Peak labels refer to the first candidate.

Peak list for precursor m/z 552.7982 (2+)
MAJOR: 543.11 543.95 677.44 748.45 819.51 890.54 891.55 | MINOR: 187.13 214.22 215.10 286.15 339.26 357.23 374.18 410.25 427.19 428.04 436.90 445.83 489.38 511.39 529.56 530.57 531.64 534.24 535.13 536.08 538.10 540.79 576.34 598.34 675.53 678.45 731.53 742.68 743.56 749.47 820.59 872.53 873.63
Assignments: 187.13 -> a2 or y2-NH3, 215.10 -> b2, 286.15 -> b3, 357.23 -> b4, 374.18 -> y4, 410.25 -> b5-H2O or y9²⁺, 436.90 -> y10-H2O²⁺, 445.83 -> y10²⁺, 489.38 -> y5, 511.39 -> b6-H2O, 543.95 -> parent-H2O²⁺, 576.34 -> y6, 598.34 -> b7-H2O, 677.44 -> y7, 678.45 -> y7 13C, 748.45 -> y8, 749.47 -> y8 13C, 819.51 -> y9, 820.59 -> y9 13C, 872.53 -> y10-H2O, 873.63 -> y10-H2O 13C, 890.54 -> y10, 891.55 -> y10 13C
Sequence: TIAAATSDLGGK (very strong)
Molecular formula: C46H81N13O18
Monoisotopic mass: 1103.5823 Da
Precursor mass error: -0.4 ppm
Share of listed intensity explained: 78%
Bond coverage: 7 of 11
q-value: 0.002
Taxon: Butyrivibrio fibrisolvens
Precursor neutral mass: 1103.582 Da
Order not fixed by the main ion series: T1-I2, L9-K12

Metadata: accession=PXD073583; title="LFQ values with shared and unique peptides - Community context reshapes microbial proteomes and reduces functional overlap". Cell pellets sonicated, proteins separated by SDS-PAGE with in-gel digestion, or S-Trap plus basic pH reversed-phase fractionation for pairwise pellets; supernatants enriched with StrataClean beads then gel. C18 nanoLC, CID data-dependent MS/MS on LTQ Orbitrap, Velos Pro or Elite. The sample: medium: YCFA medium. Protein cleavage by trypsin. Which fragmentation method? CID. The fragment scans are low resolution (about ±0.5 m/z).